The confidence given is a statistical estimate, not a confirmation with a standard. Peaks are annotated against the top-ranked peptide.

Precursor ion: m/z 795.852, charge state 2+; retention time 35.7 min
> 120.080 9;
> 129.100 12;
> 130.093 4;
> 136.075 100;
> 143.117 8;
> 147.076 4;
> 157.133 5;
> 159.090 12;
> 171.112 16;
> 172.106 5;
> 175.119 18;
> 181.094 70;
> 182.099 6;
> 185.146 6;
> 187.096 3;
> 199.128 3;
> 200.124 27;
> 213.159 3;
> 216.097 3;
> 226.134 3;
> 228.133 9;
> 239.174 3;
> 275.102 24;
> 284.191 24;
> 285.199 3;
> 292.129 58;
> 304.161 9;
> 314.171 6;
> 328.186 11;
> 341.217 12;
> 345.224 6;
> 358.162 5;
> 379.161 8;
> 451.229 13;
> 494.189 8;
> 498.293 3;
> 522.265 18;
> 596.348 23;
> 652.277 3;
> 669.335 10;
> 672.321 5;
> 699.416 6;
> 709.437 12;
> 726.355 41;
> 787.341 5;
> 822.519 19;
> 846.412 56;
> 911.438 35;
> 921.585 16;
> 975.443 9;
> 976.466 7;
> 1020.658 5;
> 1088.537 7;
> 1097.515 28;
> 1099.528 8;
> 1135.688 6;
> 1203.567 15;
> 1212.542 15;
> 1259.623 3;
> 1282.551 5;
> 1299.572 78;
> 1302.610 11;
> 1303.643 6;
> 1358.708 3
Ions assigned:
| m/z | ion |
|---|---|
| 175.119 | y(1) +R |
| 304.161 | y(2) +E |
| 451.229 | y(3) +F |
| 522.265 | y(4) +A |
| 669.335 | y(5) +F |
| 726.355 | y(6) +G |
| 911.438 | y(8) +NA |
| 1097.515 | y(9) +W |
| 1212.542 | y(10) +D |
| 1299.572 | y(11) +S |
| 292.129 | b(2) +YQ |
| 379.161 | b(3) +S |
| 494.189 | b(4) +D |
| 1282.551 | y(11)-17 |
| 275.102 | b(2)-17 |
| 787.341 | precursor-17^2+ |
| 216.097 | internal QS |
| 120.080 | imm. F |
| 136.075 | imm. Y |
| 159.090 | imm. W |
Candidate peptides: {"YQSDWNAGFAFER": "very strong"}
Chemical formula: C73H95N19O22
Calculated monoisotopic mass: 1589.6899 Da
Share of listed intensity explained: 51%
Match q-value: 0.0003
Observed mass: 1589.689 Da
Order not shown by the fragments: Y1-Q2, N6-A7

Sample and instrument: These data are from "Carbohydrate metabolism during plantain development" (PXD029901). The sample was taken from Musa AAB Group. Fruit pulp proteomes of two plantain banana cultivars were followed from bunch emergence to maturity to study starch and sugar synthesis and breakdown. Five plants per cultivar were sampled repeatedly, one fruit per plant, at successive weeks after bunch emergence (6 to 12 weeks analysed by proteomics), combined with metabolite quantification and flux modelling. Sample details: material: fruit pulp; extract: phenol extraction, ammonium acetate precipitation, tryptic digest. The protease used was trypsin. Instrument = Q Exactive.